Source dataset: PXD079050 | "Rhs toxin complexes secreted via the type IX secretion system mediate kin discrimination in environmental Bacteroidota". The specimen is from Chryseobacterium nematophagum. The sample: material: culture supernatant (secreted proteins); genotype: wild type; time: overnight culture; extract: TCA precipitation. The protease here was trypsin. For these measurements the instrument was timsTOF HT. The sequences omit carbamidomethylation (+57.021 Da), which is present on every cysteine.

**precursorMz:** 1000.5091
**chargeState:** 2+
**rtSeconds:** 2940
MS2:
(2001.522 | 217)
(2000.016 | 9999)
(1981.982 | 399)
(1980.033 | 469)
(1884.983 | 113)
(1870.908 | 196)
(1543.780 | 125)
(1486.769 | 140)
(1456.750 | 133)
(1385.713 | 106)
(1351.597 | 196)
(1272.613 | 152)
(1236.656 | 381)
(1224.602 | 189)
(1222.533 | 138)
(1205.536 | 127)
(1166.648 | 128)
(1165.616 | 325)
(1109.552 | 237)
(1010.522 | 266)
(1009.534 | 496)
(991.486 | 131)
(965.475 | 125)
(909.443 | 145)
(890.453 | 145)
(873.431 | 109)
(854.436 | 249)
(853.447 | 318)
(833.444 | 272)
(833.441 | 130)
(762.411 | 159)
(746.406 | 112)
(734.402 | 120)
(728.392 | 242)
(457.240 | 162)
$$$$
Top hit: DKNVGTLYSIINDYAGTR
Reliability: highly likely
Modified residues: none
Elemental formula: C87H138N24O30
Monoisotopic mass: 1999.0011 Da
Error: +1.3 ppm
Matched intensity: 69%
Cleavages seen: 7 of 17
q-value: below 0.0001
Protein match: T9SS C-terminal target domain-containing protein (D1632_00665, A0A3M7LE75)
Neutral mass: 1999.004 Da
Stretches of unproven order: K2-V4, S9-I10, I11-R18
Annotation:
- 457.240: b(4)
- 728.392: b(7)
- 873.431: b(8)-18
- 909.443: y(8)
- 991.486: parent-18^2+
- 1109.552: y(10)
- 1272.613: y(11)
- 1385.713: y(12)
- 1486.769: y(13)
- 1543.780: y(14)
- 1884.983: y(17)
- 2000.016: parent
Looks chimeric with: LLVSEGYAGVGVYNLSTGAK [z=2] - b(8) 833.441, y(8) 853.447, y(10) 1009.534, y(12) 1165.616, y(13) 1236.656, y(15) 1456.750